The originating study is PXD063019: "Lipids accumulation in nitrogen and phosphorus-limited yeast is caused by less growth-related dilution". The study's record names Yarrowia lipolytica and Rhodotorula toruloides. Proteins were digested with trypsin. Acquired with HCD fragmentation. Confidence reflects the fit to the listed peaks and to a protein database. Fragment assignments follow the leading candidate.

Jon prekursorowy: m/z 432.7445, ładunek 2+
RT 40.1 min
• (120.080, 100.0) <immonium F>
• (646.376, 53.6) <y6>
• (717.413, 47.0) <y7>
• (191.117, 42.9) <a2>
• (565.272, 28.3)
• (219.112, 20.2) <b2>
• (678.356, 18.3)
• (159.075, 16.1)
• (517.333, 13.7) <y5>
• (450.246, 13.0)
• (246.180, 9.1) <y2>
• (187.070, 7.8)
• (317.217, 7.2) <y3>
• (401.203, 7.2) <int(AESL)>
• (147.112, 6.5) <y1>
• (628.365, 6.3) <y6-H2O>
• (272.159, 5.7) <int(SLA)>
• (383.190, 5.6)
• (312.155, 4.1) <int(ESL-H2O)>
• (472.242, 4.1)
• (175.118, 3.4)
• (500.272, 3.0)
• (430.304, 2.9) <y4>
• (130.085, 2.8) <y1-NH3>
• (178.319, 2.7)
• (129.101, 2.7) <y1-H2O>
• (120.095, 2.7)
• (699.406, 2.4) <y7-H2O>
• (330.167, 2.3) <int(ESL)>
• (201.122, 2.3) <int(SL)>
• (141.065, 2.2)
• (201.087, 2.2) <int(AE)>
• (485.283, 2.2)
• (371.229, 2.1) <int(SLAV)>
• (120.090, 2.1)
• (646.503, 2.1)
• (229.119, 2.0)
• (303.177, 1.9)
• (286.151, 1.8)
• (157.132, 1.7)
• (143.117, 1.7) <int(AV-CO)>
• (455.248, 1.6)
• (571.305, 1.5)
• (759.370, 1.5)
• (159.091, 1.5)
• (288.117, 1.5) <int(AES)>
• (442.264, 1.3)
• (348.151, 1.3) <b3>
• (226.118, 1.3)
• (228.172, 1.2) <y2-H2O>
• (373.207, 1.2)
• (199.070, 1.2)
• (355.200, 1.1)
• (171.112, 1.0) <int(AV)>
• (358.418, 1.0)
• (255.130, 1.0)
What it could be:
1. FAESLAVK (99%)
PTMs: none; Elemental formula: C40H65N9O12; Precursor mass error: -0.9 ppm; Explained intensity: 72%; Cleavages seen: 7 of 7; Measured neutral mass: 863.474 Da